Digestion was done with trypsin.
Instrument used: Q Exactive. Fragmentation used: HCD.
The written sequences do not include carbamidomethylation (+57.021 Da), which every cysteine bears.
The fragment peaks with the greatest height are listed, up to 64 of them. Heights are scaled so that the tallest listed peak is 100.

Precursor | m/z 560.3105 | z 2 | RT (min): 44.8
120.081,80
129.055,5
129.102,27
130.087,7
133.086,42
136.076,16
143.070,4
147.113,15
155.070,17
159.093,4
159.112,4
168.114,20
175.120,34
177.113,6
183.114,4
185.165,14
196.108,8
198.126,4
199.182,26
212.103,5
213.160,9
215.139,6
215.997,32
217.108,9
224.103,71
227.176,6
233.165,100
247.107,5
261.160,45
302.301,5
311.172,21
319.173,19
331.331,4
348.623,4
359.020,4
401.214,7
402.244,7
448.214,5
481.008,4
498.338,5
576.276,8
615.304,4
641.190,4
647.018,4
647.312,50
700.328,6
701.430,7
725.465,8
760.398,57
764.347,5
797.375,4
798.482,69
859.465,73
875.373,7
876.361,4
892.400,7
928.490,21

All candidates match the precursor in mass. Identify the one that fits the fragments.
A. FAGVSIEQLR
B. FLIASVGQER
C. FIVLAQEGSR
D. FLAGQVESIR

C = FIVLAQEGSR. The b and y ions that match come to 1 for A, 3 for B, 8 for C and 3 for D.

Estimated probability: 99%
Peak assignments: y1 = 175.120, y3 = 319.173, y4 = 448.214, y5 = 576.276, y6 = 647.312, y7 = 760.398, y8 = 859.465, b2 = 261.160, a2 = 233.165, IV-CO internal = 185.165, IV internal = 213.160, immonium F = 120.081